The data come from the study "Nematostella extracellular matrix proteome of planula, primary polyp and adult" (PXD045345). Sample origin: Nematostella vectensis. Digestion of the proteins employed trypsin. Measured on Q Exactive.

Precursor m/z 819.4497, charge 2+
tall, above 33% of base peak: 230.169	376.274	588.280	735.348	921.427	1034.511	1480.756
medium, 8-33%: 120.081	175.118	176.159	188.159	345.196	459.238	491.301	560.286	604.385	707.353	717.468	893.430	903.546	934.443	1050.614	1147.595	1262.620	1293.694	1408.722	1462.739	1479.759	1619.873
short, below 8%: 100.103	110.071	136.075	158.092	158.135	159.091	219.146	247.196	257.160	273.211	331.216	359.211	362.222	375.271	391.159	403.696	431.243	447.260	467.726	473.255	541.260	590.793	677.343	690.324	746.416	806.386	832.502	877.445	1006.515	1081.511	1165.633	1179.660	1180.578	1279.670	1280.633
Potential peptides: {"(+229.16)-ENGFEQFVLAVR": "90%"}
Modified residues: a TMT 6/10/11-plex tag on the N-terminus; Molecular formula: C72[13C]4H117N18[15N]O21; Error: +4.4 ppm; Bond coverage: 8 of 11
Labelled peaks:
imm(F) 120.081
y1-NH3 158.092
y1 175.118
whole tag 230.169
y2-NH3 257.160
a1 331.216
b1 359.211
b2 473.255
b4 677.343
b5 806.386
y7 832.502
b6 934.443
b7 1081.511
y10 1165.633
b8 1180.578
y11 1279.670
Another precursor seems to contribute: (+229.16)-DNEFWLLDK(+229.16) (2+), giving y1 376.274, b2 459.238, y2 491.301, b3 588.280, y3 604.385, y4 717.468, b4 735.348, y5 903.546, b5 921.427, b6 1034.511, y6 1050.614, b7 1147.595, y7 1179.660, b8 1262.620, y8 1293.694